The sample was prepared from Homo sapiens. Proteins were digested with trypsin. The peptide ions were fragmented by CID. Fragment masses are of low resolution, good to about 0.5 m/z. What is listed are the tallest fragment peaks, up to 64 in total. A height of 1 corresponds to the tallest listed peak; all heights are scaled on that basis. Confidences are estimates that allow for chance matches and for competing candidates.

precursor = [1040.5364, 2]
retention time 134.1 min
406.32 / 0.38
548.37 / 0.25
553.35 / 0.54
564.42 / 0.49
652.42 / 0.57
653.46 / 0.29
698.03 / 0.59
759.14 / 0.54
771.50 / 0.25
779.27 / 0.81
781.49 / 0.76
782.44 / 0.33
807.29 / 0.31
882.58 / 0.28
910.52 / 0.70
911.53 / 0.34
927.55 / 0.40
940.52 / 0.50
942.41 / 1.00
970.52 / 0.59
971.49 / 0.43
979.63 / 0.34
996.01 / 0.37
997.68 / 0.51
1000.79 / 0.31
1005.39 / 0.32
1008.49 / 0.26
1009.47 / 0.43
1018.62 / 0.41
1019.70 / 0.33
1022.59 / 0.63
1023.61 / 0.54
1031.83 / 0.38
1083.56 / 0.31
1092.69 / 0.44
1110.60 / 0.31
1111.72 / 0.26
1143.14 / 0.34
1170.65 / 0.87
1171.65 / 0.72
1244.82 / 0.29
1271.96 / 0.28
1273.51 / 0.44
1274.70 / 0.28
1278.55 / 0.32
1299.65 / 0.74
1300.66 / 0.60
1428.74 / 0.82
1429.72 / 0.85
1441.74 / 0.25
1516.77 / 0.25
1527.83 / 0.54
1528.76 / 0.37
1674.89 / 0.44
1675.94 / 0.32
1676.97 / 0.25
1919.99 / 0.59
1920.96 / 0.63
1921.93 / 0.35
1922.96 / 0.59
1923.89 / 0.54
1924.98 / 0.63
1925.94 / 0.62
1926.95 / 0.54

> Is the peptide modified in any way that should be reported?
Yes. The peptide carries the following: a TMTpro tag on the N-terminus.

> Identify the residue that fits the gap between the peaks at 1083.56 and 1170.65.
Here the gap is 87.09, a match for serine (S) with its residue mass of 87.03.

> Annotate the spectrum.
564.42 (y4), 970.52 (y7 +YNE), 1083.56 (y8 +I), 1170.65 (y9 +S), 1299.65 (y10 +E), 1428.74 (y11 +E), 1527.83 (y12 +V), 1674.89 (y13 +F), 406.32 (b1 +[TMTpro]-T), 553.35 (b2 +F), 652.42 (b3 +V), 781.49 (b4 +E), 910.52 (b5 +E), 997.68 (b6 +S), 1110.60 (b7 +I), 1516.77 (b10 +YNE), 979.63 (b6-H2O), 882.58 (a5), 1031.83 (precursor-H2O 2+), 653.46 (b3 M+1), 782.44 (b4 M+1), 911.53 (b5 M+1), 971.49 (y7 M+1), 1111.72 (b7 M+1), 1171.65 (y9 M+1), 1300.66 (y10 M+1), 1429.72 (y11 M+1), 1528.76 (y12 M+1), 1675.94 (y13 M+1)

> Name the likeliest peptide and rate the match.
[TMTpro]-TFVEESIYNEFLER
Estimated confidence: 99%